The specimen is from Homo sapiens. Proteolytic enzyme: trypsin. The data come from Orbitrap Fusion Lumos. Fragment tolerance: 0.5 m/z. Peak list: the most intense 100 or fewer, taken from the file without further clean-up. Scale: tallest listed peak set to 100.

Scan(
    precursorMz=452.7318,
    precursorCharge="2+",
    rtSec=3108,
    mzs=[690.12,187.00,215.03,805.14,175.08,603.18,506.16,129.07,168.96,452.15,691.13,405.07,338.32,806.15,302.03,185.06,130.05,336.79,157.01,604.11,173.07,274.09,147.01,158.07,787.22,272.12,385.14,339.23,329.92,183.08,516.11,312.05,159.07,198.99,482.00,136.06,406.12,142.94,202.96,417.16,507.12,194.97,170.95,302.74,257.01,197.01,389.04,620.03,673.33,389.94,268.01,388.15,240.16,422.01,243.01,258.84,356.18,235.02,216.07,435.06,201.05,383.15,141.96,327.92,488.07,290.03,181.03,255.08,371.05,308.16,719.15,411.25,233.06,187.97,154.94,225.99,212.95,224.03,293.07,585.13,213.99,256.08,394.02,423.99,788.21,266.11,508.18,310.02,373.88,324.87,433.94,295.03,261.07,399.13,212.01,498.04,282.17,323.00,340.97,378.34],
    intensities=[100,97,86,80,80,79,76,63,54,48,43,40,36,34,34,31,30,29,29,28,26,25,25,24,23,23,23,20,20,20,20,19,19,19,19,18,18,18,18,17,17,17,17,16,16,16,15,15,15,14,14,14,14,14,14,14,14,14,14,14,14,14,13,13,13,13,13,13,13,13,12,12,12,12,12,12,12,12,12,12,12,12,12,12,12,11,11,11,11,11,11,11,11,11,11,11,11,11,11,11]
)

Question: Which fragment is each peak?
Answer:
y1 +R: 175.08
y2 +V: 274.09
y3 +M: 405.07
y4 +T: 506.16
y5 +P: 603.18
y6 +S: 690.12
y7 +D: 805.14
b2 +VD: 215.03
b3 +S: 302.03
b4 +P: 399.13
y1-H2O: 157.01
y2-NH3: 257.01
b2-H2O: 197.01
a2: 187.00
y4 iso1: 507.12
y5 iso1: 604.11
y6 iso1: 691.13
y7 iso1: 806.15

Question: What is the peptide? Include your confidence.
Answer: VDSPTMVR (confidence 99%)

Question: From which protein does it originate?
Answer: Urea transporter 1 (SLC14A1, Q13336), residues 10 to 17.